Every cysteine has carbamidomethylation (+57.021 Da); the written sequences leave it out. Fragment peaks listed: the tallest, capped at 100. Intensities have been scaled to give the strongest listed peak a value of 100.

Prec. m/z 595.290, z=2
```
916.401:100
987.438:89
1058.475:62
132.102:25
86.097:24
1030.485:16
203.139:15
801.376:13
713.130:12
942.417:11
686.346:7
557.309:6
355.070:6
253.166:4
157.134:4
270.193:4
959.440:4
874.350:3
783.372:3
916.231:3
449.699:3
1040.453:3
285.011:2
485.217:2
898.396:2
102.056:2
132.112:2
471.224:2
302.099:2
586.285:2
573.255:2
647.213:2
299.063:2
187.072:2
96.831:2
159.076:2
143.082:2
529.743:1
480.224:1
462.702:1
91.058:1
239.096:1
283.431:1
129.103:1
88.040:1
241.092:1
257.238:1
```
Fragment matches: 86.097 (imm L/I) | 88.040 (imm D) | 102.056 (imm E) | 132.102 (y1) | 143.082 (int. AA) | 159.076 (int. TG) | 187.072 (int. GE) | 203.139 (y2) | 253.166 (b2-NH3) | 270.193 (b2) | 302.099 (int. DDA) | 449.699 (b8-H2O^2+) | 485.217 (b9-H2O^2+) | 529.743 (b10^2+) | 557.309 (b5) | 586.285 (precursor-H2O^2+) | 686.346 (b6) | 783.372 (b7-H2O) | 801.376 (b7) | 898.396 (b8-H2O) | 916.401 (b8) | 959.440 (a9) | 987.438 (b9) | 1030.485 (a10) | 1058.475 (b10)
Interpretation: IRTGEEDDAAI (99%)
Explained intensity: 86%
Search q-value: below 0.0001

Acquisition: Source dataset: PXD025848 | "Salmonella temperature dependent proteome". The sample analysed here came from Salmonella enterica subsp. enterica serovar Typhimurium str. 14028S. The sample: strain: 14028s (NCTC 12023); genotype: wild type; material: whole cell lysate; treatment: growth temperature 20 °C; medium: LB medium. Digestion was done with trypsin. Spectra from Q Exactive.